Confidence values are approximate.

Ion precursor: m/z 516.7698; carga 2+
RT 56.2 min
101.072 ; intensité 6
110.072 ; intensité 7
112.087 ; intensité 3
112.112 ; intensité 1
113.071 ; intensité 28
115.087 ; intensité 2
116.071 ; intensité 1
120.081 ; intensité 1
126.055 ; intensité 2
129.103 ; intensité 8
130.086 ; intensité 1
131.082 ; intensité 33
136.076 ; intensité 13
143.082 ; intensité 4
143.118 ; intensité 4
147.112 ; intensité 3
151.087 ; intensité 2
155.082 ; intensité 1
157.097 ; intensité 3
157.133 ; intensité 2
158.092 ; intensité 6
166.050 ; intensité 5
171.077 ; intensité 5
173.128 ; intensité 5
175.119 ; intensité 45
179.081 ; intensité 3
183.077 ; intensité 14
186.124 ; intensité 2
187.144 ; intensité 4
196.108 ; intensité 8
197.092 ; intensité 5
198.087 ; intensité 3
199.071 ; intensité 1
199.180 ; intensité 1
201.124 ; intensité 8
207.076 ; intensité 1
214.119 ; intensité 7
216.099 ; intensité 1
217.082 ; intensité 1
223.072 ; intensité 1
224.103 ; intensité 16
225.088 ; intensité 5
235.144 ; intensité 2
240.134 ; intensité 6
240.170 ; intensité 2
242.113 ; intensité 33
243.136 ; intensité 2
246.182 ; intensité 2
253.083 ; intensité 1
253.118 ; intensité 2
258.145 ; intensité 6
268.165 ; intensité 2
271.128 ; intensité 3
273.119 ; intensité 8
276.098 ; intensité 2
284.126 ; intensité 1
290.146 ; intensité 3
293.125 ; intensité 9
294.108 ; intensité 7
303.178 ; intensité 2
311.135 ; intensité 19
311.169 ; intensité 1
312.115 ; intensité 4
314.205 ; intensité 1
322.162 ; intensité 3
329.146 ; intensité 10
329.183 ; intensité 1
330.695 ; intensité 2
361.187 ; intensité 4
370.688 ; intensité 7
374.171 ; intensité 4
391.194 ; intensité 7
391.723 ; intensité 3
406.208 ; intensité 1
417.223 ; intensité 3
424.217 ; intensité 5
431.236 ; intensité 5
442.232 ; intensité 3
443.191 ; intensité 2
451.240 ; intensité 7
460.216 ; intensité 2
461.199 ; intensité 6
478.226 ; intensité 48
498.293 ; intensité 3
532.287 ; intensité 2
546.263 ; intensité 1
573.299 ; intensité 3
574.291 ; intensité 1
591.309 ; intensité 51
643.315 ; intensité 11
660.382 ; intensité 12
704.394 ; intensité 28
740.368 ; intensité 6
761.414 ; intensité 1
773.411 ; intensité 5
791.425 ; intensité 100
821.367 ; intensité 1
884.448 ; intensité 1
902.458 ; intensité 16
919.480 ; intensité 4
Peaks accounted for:
m/z 175.12: y_1
m/z 290.15: y_2
m/z 391.19: y_3
m/z 478.23: y_4
m/z 591.31: y_5
m/z 704.39: y_6
m/z 791.43: y_7
m/z 919.48: y_8
m/z 242.11: b_2
m/z 329.15: b_3
m/z 442.23: b_4
m/z 158.09: y_1-NH3
m/z 273.12: y_2-NH3
m/z 374.17: y_3-NH3
m/z 460.22: y_4-H2O
m/z 461.20: y_4-NH3
m/z 573.30: y_5-H2O
m/z 773.41: y_7-H2O
m/z 902.46: y_8-NH3
m/z 451.24: y_8-H2O 2+
m/z 224.10: b_2-H2O
m/z 225.09: b_2-NH3
m/z 311.14: b_3-H2O
m/z 424.22: b_4-H2O
m/z 214.12: a_2
m/z 173.13: int(SL-CO)
m/z 198.09: int(QS-H2O)
m/z 199.07: int(TD-H2O)
m/z 201.12: int(SL)
m/z 216.10: int(QS)
m/z 217.08: int(TD)
m/z 311.17: int(QSL-H2O)
m/z 314.21: int(SLL)
m/z 329.18: int(QSL)
m/z 101.07: Imm-Q
m/z 112.09: Imm-R-NH3
Sequence: [Acetyl]-AQSLLSTDR
Match confidence: 85%
Competing matches: another sequence or form (15%)
Formula: C42H73N13O17 | Cleavages seen: 8 of 8 | Protein's organism: Homo sapiens | Residues the ladder does not order: none

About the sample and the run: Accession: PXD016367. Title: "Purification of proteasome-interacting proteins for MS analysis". Origin (species): Homo sapiens. Recorded for this sample: strain: HCT116; material: cells; genotype: PSMD6-EGFP-3xFLAG knock-in (homozygous); treatment: formaldehyde cross-linking 0.2%; extract: anti-FLAG pull-down, FLAG peptide elution. Proteins were proteolysed with trypsin. Instrument: Q Exactive, HCD.